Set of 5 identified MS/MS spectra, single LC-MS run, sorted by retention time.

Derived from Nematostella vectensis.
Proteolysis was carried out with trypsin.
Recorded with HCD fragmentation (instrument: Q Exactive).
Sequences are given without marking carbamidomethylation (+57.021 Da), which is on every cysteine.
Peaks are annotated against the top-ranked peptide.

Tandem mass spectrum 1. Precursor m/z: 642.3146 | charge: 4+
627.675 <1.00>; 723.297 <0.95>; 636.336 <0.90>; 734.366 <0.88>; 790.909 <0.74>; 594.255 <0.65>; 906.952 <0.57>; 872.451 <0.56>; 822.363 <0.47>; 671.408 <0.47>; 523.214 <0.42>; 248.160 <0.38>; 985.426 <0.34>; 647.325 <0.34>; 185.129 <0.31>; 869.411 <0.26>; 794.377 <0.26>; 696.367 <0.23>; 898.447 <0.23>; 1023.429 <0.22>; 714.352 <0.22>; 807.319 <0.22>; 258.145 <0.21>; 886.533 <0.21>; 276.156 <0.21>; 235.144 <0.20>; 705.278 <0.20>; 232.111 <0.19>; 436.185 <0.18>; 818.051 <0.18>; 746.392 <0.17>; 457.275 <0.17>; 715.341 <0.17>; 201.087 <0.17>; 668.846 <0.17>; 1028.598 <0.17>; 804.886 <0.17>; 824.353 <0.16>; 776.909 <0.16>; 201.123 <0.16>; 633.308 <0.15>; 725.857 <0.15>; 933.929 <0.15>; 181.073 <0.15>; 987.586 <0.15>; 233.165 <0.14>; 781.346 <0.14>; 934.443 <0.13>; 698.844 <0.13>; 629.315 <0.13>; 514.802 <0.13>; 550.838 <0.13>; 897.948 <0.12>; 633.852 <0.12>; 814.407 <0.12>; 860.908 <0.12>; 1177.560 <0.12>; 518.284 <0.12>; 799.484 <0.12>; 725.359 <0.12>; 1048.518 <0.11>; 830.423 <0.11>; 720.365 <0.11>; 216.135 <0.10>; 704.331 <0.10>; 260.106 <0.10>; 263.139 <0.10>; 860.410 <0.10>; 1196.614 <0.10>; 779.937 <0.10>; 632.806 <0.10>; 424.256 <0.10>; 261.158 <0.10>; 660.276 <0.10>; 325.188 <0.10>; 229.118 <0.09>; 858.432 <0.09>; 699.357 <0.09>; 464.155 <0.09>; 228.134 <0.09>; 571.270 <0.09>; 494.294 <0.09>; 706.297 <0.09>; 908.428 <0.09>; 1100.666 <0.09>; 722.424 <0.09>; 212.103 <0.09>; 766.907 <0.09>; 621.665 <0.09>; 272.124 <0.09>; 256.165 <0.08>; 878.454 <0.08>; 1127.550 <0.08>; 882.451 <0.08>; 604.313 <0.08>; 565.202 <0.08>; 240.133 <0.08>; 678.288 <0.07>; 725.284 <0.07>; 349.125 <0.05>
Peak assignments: 276.156 -> y2 +EK; 436.185 -> y3 +C; 523.214 -> y4 +S; 594.255 -> y5 +A; 723.297 -> y6 +E; 822.363 -> y7 +V; 985.426 -> y8 +Y; 933.929 -> y16++; 794.377 -> y21+++; 818.051 -> y22+++ +A; 185.129 -> b2 +LA; 256.165 -> b3 +A; 571.270 -> b6 +EAD; 699.357 -> b7 +K; 668.846 -> b13++; 734.366 -> b14++ +M; 790.909 -> b15++ +I; 872.451 -> b16++ +Y; 258.145 -> y2-H2O; 705.278 -> y6-H2O; 908.428 -> b9-NH3; 725.359 -> b14-H2O++; 725.857 -> b14-NH3++; 272.124 -> internal AAE
Top candidate: LAAEADKPERAPSMIYVEASCEK as its M+1 isotope
Estimated probability: 99%
Calculated mass: 2564.2251 Da
Organism: Nematostella vectensis

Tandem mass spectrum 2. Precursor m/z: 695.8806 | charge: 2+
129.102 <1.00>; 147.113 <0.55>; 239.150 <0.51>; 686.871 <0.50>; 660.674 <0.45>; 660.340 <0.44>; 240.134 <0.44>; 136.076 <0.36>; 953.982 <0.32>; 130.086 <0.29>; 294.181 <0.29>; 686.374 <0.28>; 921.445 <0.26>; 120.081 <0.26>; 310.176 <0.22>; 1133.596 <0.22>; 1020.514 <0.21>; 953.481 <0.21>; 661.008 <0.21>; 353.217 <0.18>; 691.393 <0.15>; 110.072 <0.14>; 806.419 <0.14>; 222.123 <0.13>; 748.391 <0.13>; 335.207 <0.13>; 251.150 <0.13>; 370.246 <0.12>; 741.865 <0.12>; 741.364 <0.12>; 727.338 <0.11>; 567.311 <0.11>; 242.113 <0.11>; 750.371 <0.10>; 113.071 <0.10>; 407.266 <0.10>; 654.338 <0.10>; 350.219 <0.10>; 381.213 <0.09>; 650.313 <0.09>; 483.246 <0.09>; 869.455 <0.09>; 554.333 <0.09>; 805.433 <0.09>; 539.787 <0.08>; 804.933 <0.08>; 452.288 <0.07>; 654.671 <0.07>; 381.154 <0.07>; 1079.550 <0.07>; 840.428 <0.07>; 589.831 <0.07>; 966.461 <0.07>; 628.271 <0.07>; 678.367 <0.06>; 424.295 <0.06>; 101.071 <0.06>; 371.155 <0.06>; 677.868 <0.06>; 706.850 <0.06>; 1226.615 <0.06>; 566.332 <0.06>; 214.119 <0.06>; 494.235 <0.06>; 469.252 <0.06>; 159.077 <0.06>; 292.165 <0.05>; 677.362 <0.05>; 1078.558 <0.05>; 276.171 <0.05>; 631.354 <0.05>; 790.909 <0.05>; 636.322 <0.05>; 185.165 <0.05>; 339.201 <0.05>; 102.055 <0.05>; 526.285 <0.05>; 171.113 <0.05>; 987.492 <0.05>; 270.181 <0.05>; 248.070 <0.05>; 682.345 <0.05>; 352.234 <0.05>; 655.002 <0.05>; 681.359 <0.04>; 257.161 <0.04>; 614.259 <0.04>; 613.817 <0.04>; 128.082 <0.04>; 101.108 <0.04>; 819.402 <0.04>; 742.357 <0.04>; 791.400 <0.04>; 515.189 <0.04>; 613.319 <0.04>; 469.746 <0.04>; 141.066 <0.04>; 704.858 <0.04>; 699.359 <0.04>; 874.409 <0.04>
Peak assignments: 147.113 -> y1 +K; 294.181 -> y2 +F; 407.266 -> y3 +L; 554.333 -> y4 +F; 691.393 -> y5 +H; 806.419 -> y6 +D; 921.445 -> y7 +D; 1020.514 -> y8 +V; 1133.596 -> y9 +L; 631.354 -> y10++ +K; 257.161 -> b2 +QK; 370.246 -> b3 +L; 699.359 -> b6 +VDD; 129.102 -> y1-H2O; 130.086 -> y1-NH3; 276.171 -> y2-H2O; 239.150 -> b2-H2O; 240.134 -> b2-NH3; 352.234 -> b3-H2O; 353.217 -> b3-NH3; 452.288 -> b4-NH3; 566.332 -> b5-H2O; 681.359 -> b6-H2O; 682.345 -> b6-NH3; 819.402 -> b7-NH3; 966.461 -> b8-NH3; 483.246 -> b8-H2O++; 1078.558 -> b9-H2O; 1079.550 -> b9-NH3; 539.787 -> b9-H2O++; 1226.615 -> b10-NH3; 613.319 -> b10-H2O++; 613.817 -> b10-NH3++; 101.071 -> a1; 686.374 -> prec-H2O++; 686.871 -> prec-NH3++; 515.189 -> internal DDHF; 101.108 -> imm K; 110.072 -> imm H; 120.081 -> imm F
Top candidate: QKLVDDHFLFK as its M+1 isotope
Estimated probability: 99%
Calculated mass: 1388.7452 Da

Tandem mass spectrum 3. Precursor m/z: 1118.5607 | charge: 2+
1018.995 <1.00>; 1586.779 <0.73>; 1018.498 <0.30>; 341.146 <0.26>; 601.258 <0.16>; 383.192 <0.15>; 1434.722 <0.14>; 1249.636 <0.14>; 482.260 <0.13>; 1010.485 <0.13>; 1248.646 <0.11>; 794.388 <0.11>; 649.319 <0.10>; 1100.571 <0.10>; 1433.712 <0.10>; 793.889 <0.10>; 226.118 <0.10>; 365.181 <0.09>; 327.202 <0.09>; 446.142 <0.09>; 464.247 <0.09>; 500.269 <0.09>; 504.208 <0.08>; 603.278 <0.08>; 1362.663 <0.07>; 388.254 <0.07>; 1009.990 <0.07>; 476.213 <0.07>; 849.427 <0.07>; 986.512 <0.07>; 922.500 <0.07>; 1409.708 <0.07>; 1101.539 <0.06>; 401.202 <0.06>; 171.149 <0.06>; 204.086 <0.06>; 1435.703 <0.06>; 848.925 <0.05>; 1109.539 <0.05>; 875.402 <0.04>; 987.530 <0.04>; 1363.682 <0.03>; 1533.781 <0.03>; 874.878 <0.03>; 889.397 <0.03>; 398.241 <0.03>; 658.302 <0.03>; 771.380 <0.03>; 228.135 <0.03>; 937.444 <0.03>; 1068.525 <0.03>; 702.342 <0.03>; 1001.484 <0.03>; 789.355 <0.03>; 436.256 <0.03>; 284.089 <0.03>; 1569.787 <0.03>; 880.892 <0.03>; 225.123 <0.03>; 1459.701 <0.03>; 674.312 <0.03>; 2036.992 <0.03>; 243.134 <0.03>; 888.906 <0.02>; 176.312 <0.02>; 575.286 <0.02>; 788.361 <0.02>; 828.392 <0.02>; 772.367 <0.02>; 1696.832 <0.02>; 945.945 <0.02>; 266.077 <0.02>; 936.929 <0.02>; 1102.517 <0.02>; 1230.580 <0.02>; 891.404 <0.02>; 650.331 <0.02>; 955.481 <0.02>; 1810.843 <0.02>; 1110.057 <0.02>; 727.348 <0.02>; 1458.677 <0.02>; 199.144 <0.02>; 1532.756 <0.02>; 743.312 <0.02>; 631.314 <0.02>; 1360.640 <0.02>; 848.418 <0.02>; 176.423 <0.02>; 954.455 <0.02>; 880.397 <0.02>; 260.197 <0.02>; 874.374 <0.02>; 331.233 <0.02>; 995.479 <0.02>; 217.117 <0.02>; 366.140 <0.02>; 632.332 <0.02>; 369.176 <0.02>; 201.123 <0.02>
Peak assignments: 260.197 -> y2 +LK; 331.233 -> y3 +A; 388.254 -> y4 +G; 922.500 -> y8; 1248.646 -> y11 +PND; 1362.663 -> y12 +N; 1433.712 -> y13 +A; 1532.756 -> y14 +V; 848.418 -> y15++ +Y; 1810.843 -> y16 +D; 1018.498 -> y18++ +PQ; 199.144 -> b2 +VV; 702.342 -> b6; 986.512 -> b9 +VAN; 1009.990 -> y18-NH3++; 171.149 -> a2; 848.925 -> y15++ M+1; 849.427 -> y15++ M+2; 1010.485 -> y18-NH3++ M+1; 1018.995 -> y18++ M+1; 1434.722 -> y13 M+1
Top candidate: VVPQDYVANPNDRNYTGALK as its M+2 isotope
Estimated probability: 85%
Could also be: VVPQ[Deamidated]DYVANPNDRNYTGALK as its M+1 isotope (10%)
Deamidation and a 13C precursor both add about 1 Da.
Calculated mass: 2233.1127 Da
Organism: Nematostella vectensis

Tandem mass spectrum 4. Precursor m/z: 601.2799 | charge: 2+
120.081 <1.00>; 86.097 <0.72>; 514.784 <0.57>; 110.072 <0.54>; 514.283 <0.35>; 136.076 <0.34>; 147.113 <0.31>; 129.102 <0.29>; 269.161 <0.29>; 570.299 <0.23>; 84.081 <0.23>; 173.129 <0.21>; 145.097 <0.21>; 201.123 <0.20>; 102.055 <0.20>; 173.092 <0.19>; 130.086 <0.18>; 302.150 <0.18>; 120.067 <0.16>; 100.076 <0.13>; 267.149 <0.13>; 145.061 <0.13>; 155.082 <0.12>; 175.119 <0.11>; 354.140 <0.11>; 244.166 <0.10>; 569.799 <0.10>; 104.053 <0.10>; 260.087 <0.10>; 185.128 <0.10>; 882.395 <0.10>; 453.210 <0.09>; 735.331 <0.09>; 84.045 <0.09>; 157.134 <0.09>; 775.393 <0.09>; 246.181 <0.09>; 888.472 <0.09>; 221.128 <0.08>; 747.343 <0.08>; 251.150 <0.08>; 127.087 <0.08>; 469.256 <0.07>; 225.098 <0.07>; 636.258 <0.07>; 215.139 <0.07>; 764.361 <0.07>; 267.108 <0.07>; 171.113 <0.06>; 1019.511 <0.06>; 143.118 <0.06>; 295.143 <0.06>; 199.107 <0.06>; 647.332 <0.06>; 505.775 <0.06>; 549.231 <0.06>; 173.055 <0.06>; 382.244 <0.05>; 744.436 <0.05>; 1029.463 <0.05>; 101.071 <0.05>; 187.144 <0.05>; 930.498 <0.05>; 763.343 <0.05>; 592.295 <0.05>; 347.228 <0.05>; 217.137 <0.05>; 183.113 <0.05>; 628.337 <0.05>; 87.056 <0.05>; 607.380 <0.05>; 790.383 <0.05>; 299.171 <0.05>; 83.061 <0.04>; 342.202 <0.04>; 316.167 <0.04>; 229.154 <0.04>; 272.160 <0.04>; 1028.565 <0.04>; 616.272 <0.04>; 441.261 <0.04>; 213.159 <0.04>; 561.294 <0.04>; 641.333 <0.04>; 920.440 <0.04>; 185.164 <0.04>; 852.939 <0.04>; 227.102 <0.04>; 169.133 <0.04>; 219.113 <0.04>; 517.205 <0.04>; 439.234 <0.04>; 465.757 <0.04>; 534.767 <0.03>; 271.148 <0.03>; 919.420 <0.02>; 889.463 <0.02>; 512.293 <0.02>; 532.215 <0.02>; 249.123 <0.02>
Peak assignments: 120.067 -> y1 +T; 549.231 -> y4 +HEY; 636.258 -> y5 +S; 735.331 -> y6 +V; 882.395 -> y7 +F; 1029.463 -> y8 +F; 173.092 -> b2 +AT; 790.383 -> b7; 919.420 -> b8 +E; 102.055 -> y1-H2O; 155.082 -> b2-H2O; 302.150 -> b3-H2O; 145.097 -> a2; 354.140 -> internal SHE; 453.210 -> internal VSHE; 517.205 -> internal SHEY; 84.045 -> imm E-H2O; 110.072 -> imm H; 120.081 -> imm F; 136.076 -> imm Y
Top candidate: ATFFVSHEYT
Estimated probability: 98%
Calculated mass: 1200.5451 Da

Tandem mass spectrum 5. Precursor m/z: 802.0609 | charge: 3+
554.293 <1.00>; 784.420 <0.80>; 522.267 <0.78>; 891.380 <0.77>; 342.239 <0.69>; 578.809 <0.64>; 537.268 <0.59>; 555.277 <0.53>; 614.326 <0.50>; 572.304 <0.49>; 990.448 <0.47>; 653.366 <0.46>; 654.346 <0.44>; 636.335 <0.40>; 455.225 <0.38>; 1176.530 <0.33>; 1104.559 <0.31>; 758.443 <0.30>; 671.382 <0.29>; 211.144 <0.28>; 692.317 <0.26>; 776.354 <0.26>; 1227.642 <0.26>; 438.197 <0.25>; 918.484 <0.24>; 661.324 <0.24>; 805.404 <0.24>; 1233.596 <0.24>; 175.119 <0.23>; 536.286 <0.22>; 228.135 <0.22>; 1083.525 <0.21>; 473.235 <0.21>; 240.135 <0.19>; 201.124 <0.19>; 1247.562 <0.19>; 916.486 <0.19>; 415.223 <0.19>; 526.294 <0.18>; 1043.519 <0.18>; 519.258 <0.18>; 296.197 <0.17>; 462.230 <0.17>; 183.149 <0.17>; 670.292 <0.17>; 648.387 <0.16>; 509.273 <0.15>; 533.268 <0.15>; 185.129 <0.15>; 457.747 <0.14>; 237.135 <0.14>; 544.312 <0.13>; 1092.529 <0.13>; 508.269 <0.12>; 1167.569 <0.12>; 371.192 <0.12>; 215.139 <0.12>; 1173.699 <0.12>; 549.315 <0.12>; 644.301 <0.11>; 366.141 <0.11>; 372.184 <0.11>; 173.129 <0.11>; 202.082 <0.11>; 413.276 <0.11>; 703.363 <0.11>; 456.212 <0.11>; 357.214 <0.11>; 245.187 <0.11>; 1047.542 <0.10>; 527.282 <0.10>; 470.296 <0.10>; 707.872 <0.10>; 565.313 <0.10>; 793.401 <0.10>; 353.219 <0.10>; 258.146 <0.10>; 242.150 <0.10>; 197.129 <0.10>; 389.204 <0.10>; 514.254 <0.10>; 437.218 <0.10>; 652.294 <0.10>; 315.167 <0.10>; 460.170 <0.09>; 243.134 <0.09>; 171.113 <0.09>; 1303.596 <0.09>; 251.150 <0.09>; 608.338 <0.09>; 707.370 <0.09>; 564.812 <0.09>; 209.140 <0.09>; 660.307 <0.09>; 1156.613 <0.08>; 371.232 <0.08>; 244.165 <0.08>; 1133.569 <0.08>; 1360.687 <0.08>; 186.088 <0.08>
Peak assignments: 175.119 -> y1 +R; 462.230 -> y4 +GTE; 533.268 -> y5 +A; 661.324 -> y6 +Q; 776.354 -> y7 +D; 891.380 -> y8 +D; 990.448 -> y9 +V; 1176.530 -> y10 +W; 1247.562 -> y11 +A; 185.129 -> b2 +AL; 549.315 -> b5 +NHL; 648.387 -> b6 +V; 457.747 -> b8++ +HE; 1043.519 -> b9 +E; 522.267 -> b9++; 1156.613 -> b10 +L; 578.809 -> b10++; 1227.642 -> b11 +A; 614.326 -> b11++; 707.370 -> b12++ +W; 644.301 -> y6-NH3; 805.404 -> b14-H2O++; 707.872 -> b12++ M+1
Top candidate: ALNHLVHEELAWVDDQAGTER as its M+1 isotope
Estimated probability: 99%
Calculated mass: 2402.1615 Da
Organism: Nematostella vectensis